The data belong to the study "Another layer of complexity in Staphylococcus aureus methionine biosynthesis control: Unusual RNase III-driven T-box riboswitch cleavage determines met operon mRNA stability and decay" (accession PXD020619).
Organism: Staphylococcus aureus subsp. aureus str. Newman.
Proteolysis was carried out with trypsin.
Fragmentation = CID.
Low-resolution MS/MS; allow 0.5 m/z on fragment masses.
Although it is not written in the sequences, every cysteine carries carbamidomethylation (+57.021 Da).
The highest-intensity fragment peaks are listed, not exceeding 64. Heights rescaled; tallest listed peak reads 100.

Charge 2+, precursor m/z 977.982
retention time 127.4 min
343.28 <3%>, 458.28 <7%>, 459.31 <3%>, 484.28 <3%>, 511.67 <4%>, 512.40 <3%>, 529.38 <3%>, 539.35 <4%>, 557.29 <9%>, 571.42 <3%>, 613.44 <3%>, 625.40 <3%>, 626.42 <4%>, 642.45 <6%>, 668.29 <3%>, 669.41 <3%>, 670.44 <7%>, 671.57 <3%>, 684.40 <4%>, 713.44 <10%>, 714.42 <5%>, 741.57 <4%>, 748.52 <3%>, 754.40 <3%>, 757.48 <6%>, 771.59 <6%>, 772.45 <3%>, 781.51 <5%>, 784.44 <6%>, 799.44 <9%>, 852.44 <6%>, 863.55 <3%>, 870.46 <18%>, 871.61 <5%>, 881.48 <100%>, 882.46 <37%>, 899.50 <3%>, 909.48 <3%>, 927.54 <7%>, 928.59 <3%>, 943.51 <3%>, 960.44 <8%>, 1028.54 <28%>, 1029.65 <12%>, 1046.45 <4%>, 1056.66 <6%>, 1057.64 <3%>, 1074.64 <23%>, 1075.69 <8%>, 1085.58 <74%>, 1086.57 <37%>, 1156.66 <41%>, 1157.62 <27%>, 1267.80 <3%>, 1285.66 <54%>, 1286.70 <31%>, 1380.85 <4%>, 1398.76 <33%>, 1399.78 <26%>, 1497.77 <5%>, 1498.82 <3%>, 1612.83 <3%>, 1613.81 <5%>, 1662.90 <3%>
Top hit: WGVDVIEAGFPASSTGSFK (confidence 0.99)
Modified residues: none; Theoretical neutral mass: 1953.9472 Da; Matched intensity: 90%; Protein match: 2-isopropylmalate synthase (leuA, A6QIQ3); Species: Staphylococcus aureus; Residues whose order the peaks leave open: W1-V3, S14-K19
Marked peaks:
343.28: b(3)
458.28: b(4)
459.31: b(4)+i
529.38: a(5)
557.29: b(5)
626.42: y(6)
642.45: a(6)
670.44: b(6)
671.57: b(6)+i
713.44: y(7)
714.42: y(7)+i
771.59: a(7)
781.51: b(7)-H2O
784.44: y(8)
799.44: b(7)
852.44: b(8)-H2O
863.55: y(9)-H2O
870.46: b(8)
871.61: b(8)+i
881.48: y(9)
882.46: y(9)+i
899.50: a(9)
909.48: b(9)-H2O
927.54: b(9)
928.59: b(9)+i
1028.54: y(10)
1029.65: y(10)+i
1056.66: b(10)-H2O
1057.64: b(10)-H2O+i
1074.64: b(10)
1075.69: b(10)+i
1085.58: y(11)
1086.57: y(11)+i
1156.66: y(12)
1157.62: y(12)+i
1267.80: y(13)-H2O
1285.66: y(13)
1286.70: y(13)+i
1380.85: y(14)-H2O
1398.76: y(14)
1399.78: y(14)+i
1497.77: y(15)
1498.82: y(15)+i
1612.83: y(16)